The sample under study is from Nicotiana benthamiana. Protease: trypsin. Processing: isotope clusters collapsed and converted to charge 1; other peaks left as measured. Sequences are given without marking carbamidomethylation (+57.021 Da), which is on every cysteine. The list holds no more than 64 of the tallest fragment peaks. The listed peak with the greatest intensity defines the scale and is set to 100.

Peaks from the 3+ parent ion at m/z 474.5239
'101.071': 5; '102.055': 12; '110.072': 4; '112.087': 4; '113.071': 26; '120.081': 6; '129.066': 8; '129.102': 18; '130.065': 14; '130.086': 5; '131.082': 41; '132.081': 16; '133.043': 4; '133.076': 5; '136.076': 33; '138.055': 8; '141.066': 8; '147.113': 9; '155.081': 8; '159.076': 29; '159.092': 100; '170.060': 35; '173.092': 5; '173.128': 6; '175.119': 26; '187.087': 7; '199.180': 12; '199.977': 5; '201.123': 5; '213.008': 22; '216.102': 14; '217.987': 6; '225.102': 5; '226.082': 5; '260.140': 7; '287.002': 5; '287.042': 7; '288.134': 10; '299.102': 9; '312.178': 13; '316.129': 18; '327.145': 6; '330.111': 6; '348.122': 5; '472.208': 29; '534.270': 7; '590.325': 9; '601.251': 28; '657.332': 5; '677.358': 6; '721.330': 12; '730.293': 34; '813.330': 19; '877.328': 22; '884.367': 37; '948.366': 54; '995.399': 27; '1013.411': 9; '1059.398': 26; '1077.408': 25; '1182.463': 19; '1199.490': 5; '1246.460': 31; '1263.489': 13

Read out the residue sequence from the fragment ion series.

Precursor neutral mass is 1420.550 Da (m/z 474.5239, charge state 3+).

Series: y; read from: C-terminus; start: water plus a proton (19.018):
y1 175.119: +156.101 = R
y2 312.178: +137.059 = H
y3 472.208: +160.030 = C(+57.02)
y4 601.251: +129.043 = E
y5 730.293: +129.042 = E
y6 877.328: +147.035 = M(+15.99)
y7 948.366: +71.038 = A
y8 1077.408: +129.042 = E
y9 1263.489: +186.081 = W
From the last y ion to the intact peptide (MH+): 158.07 = a mass that would fit A + S, or G + T

What the steps support is <gap 158.07>WEAM(+15.99)EECHR; they leave the rest open.

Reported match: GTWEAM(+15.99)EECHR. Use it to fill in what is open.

- GT: calculated 158.069, observed 158.07
Its calculated mass is 1420.550 Da, and the precursor gives 1420.550.

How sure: firm
Assignments: y1 at 175.119, y2 at 312.178, y3 at 472.208, y4 at 601.251, y5 at 730.293, y6 at 877.328, y7 at 948.366, y8 at 1077.408, y9 at 1263.489, b2 at 159.076, y6-CH4SO at 813.330, y7-CH4SO at 884.367, y8-CH4SO at 1013.411, y8-H2O at 1059.398, y9-CH4SO at 1199.490, y9-NH3 at 1246.460, b2-H2O at 141.066, b3-H2O at 327.145, a2 at 131.082, internal-TW-CO at 260.140, internal-TW at 288.134, internal-WE at 316.129, internal-EAM(+15.99)-H2O at 330.111, internal-EAM(+15.99) at 348.122, Imm-E at 102.055, Imm-H at 110.072, Imm-R-NH3 at 112.087, Imm-C(cam) at 133.043, Imm-W at 159.092